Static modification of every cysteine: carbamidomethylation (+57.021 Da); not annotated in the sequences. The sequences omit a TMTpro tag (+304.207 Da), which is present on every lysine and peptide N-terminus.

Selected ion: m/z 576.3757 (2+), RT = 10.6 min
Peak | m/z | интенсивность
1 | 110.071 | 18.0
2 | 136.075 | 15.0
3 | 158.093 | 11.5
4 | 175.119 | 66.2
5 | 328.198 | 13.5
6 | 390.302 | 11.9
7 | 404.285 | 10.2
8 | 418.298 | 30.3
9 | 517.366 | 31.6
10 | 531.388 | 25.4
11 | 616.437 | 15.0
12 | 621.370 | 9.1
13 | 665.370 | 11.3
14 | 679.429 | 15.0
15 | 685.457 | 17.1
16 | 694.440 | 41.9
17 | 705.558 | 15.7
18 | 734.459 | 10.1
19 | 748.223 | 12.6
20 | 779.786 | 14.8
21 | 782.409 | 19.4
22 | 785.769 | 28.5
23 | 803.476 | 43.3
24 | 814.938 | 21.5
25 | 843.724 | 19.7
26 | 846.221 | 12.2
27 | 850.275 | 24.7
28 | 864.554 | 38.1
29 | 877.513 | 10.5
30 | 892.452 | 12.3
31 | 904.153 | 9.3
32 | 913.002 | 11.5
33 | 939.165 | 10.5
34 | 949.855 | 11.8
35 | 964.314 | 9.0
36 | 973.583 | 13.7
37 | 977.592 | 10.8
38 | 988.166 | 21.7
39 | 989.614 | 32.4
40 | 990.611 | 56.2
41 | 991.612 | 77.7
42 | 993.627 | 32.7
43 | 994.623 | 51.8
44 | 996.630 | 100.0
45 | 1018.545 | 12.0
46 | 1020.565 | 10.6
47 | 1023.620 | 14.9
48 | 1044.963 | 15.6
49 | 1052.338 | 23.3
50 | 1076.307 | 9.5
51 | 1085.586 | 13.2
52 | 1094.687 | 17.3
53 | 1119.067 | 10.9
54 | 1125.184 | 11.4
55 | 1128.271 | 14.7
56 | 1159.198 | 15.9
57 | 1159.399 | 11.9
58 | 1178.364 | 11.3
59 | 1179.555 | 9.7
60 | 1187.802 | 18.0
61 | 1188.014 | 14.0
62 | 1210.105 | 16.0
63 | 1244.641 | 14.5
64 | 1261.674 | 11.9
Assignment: LLYLGIR
Probability correct: 0.90
Elemental formula: C49[13C]7H95N11[15N]2O12 | Monoisotopic mass: 1150.7399 Da | Matched intensity: 20% | Cleavages seen: 5 of 6 | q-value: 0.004 | Species: Homo sapiens | Order taken from the database: L4-G5
Annotation: [(136.075, "Y immonium"), (158.093, "y1-NH3"), (175.119, "y1"), (328.198, "y3-NH3"), (390.302, "a1"), (418.298, "b1"), (531.388, "b2"), (621.370, "y5"), (694.440, "b3"), (734.459, "y6"), (864.554, "b5")]

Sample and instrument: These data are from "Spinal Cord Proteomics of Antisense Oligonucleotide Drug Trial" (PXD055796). The biological material was derived from Homo sapiens. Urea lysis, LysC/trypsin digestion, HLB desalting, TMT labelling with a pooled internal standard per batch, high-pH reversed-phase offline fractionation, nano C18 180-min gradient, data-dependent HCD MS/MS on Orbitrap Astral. Conditions of this sample: run type: fraction series; material: spinal cord tissue; extract: high-pH reversed-phase peptide fraction; fraction: 43. Proteins were proteolysed with trypsin. Spectra were acquired by HCD fragmentation; the instrument was Orbitrap Astral.